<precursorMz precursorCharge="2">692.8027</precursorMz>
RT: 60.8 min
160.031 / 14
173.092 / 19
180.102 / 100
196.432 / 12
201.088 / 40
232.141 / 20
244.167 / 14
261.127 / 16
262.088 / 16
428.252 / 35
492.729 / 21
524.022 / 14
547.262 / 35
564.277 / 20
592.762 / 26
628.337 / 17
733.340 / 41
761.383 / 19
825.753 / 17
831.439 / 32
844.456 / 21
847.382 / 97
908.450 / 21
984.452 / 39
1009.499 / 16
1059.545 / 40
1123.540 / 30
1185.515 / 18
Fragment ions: 232.141 -> y2, 547.262 -> y4, 733.340 -> y5, 847.382 -> y6, 984.452 -> y7, 492.729 -> y7²⁺, 592.762 -> y9²⁺, 201.088 -> b2, 173.092 -> a2
Candidate: AEAEHNWWEGR
Probability: 0.99
Modifications: none | Mass error: -3.4 ppm | Cleavages seen: 6 of 10 | From protein: Proto-oncogene vav (Vav1, P27870) | Protein positions: 630-640 | Protein's organism: Mus musculus | Measured neutral mass: 1383.591 Da
Looks chimeric with: IM(+15.99)NTFSVM(+15.99)PSPK (2+), giving 244.167 -> y2, 261.127 -> b2, 428.252 -> y4, 761.383 -> y7, 908.450 -> y8, 1009.499 -> y9, 1123.540 -> y10

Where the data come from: The sample was prepared from Mus musculus. Enzymatic digestion was performed using trypsin. Precursors were fragmented using HCD; instrument: Orbitrap Exploris 480.